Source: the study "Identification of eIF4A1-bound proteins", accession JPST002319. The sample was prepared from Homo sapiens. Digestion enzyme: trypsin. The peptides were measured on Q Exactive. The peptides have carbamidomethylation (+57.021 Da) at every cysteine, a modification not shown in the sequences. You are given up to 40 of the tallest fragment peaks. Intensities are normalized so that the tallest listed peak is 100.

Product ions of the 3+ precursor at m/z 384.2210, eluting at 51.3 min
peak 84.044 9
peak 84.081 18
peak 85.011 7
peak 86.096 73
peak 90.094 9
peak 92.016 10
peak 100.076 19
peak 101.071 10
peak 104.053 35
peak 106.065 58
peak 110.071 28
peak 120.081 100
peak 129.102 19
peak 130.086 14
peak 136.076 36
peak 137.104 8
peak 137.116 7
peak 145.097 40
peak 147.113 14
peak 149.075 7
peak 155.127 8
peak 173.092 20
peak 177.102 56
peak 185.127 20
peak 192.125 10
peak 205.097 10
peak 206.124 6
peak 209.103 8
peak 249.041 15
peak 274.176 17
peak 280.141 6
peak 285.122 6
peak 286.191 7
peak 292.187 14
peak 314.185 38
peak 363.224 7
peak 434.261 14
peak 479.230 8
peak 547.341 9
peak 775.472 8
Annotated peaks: 155.127 (y1 +K[Label:13C(6)15N(2)]), 292.187 (y2 +H), 363.224 (y3 +A), 434.261 (y4 +A), 547.341 (y5 +L), 274.176 (y5++), 205.097 (b2 +GF), 137.116 (y1-H2O), 177.102 (a2), 145.097 (int(TA-CO)), 173.092 (int(TA)), 185.127 (int(LA)), 209.103 (int(AH)), 280.141 (int(AAH)), 86.096 (imm(L/I)), 110.071 (imm(H)), 120.081 (imm(F))
Proposed peptide: GFTAAGVLAAHK[Label:13C(6)15N(2)] [70%]
Precursor neutral mass: 1149.641 Da